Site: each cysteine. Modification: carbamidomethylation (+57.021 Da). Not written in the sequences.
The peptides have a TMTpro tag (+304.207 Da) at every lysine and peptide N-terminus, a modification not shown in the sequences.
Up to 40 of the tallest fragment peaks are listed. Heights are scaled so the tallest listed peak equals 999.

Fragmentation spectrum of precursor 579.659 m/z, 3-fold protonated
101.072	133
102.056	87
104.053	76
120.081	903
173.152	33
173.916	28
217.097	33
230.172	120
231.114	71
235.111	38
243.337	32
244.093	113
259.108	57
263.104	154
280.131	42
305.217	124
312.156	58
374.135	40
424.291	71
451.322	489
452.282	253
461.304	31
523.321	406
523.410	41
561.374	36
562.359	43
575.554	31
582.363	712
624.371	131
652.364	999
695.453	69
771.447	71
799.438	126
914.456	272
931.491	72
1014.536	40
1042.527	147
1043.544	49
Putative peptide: FAEFDQIMK, 0.99
Calculated monoisotopic mass: 1735.9464 Da; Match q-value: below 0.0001; Taxon: Mus musculus; Order taken from the database: none
Annotation: 451.322: y1; 582.363: y2; 695.453: y3; 452.282: b1; 523.321: b2; 652.364: b3; 799.438: b4; 914.456: b5; 1042.527: b6; 424.291: a1; 624.371: a3; 235.111: FD-CO internal; 244.093: DQ internal; 263.104: FD internal; 101.072: Q immonium; 102.056: E immonium; 104.053: M immonium; 120.081: F immonium; 305.217: tag ion

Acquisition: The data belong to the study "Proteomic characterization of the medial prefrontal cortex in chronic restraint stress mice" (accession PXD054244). Taxon: Mus musculus. Peptides were generated by digestion with trypsin. What were the spectra measured on? Orbitrap Fusion Lumos.